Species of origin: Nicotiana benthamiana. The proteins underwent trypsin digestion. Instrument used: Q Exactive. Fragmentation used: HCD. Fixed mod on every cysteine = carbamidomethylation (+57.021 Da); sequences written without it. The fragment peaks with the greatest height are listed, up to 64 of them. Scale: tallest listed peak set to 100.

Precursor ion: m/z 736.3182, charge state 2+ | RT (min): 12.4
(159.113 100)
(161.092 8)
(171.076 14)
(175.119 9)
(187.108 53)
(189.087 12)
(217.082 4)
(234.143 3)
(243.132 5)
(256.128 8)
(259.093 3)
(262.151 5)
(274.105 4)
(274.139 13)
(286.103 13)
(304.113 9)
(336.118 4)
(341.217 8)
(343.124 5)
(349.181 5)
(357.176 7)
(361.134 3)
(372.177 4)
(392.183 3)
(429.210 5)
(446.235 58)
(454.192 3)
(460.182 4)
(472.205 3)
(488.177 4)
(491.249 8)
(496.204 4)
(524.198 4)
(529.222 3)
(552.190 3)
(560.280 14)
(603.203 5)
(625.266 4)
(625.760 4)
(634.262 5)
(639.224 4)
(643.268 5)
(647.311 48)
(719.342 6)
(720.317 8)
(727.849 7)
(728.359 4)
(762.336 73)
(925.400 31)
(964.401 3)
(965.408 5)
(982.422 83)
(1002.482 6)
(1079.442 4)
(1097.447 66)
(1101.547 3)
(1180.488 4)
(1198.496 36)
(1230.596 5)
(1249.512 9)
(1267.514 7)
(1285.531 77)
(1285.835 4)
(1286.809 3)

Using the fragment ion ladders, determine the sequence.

Precursor m/z 736.3182, charge 2+, neutral mass 1470.622 Da.

y fragments, read from the C-terminus, starting with one water and one proton (19.018):
y1 175.119: +156.101 = R
y2 262.151: +87.032 = S
y3 349.181: +87.030 = S
y4 446.235: +97.054 = P
y5 560.280: +114.045 = N
y6 647.311: +87.031 = S
y7 762.336: +115.025 = D
y8 925.400: +163.064 = Y
y9 982.422: +57.022 = G
y10 1097.447: +115.025 = D
y11 1198.496: +101.049 = T
y12 1285.531: +87.035 = S
From the last y ion to the whole peptide (MH+): 186.10 = perhaps W, or S + V (order unknown)

b ladder (N-terminus first), start = proton (1.007):
b2 187.108: +186.101 = perhaps S + V (order unknown)
b3 274.139: +87.031 = S

Partial sequence: {186.101}STDGYDSNPSSR.

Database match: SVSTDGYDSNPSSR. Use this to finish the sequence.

The gap of 186.101 is SV, calculated 186.100.
Peptide mass: 1470.622 Da (calculated).

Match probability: 99%
Ions assigned: a(2) 159.113, ST-CO internal 161.092, ST-H2O internal 171.076, y(1) 175.119, b(2) 187.108, ST internal 189.087, TD internal 217.082, b(3)-H2O 256.128, y(2) 262.151, TDG internal 274.105, b(3) 274.139, STD-H2O internal 286.103, STD internal 304.113, DGY internal 336.118, y(3) 349.181, b(4)-H2O 357.176, STDG internal 361.134, y(4)-NH3 429.210, y(4) 446.235, b(5)-H2O 472.205, b(6)-H2O 529.222, y(5) 560.280, y(12)-H2O 2+ 634.262, y(12) 2+ 643.268, y(6) 647.311, y(7) 762.336, y(8) 925.400, y(9) 982.422, y(10)-H2O 1079.442, y(10) 1097.447, y(11)-H2O 1180.488, y(11) 1198.496, y(12)-H2O 1267.514, y(12) 1285.531